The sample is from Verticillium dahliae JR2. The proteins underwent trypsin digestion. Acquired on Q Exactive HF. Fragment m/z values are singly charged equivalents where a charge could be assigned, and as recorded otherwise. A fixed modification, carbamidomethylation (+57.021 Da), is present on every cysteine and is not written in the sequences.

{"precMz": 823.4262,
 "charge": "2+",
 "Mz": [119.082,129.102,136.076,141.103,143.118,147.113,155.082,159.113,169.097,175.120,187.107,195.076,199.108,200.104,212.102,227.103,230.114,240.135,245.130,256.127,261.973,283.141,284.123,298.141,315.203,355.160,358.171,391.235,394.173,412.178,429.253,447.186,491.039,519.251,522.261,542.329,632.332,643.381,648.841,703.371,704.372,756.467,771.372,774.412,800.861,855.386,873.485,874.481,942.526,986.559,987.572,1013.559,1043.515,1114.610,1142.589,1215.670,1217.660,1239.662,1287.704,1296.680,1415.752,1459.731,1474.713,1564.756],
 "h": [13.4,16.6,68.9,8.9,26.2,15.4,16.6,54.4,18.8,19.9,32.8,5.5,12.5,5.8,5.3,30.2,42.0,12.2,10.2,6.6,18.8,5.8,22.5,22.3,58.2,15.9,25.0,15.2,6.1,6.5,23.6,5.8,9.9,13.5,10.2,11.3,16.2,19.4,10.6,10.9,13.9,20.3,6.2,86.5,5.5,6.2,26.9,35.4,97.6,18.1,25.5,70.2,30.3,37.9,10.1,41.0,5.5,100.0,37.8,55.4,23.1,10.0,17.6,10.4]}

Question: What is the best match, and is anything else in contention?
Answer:
1) SVYGPEAGELTLNPAK: high, 99%

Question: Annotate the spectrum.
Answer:
ion	m/z
y1-H2O	129.102
imm Y	136.076
y1	147.113
int GP	155.082
a2	159.113
b2-H2O	169.097
b2	187.107
int PE-CO	199.108
int NP	212.102
int PE	227.103
int NPA	283.141
int GPE	284.123
int PEA	298.141
y3	315.203
int GPEA	355.160
y4	429.253
int YGPE	447.186
y5	542.329
y6	643.381
y13(2+)	648.841
y7	756.467
y9	942.526
y10	1013.559
y11	1142.589
y12	1239.662
y13	1296.680
y14	1459.731

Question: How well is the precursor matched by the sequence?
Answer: That is an error of +1.2 ppm, since the calculated m/z is 823.4252.

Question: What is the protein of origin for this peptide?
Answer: Elongation factor 1-beta (BJF96_g4821, A0A2J8CWZ0), residues 79 to 94.

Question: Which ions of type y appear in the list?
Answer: y1, y3, y4, y5, y6, y7, y9, y10, y11, y12, y13 and y14.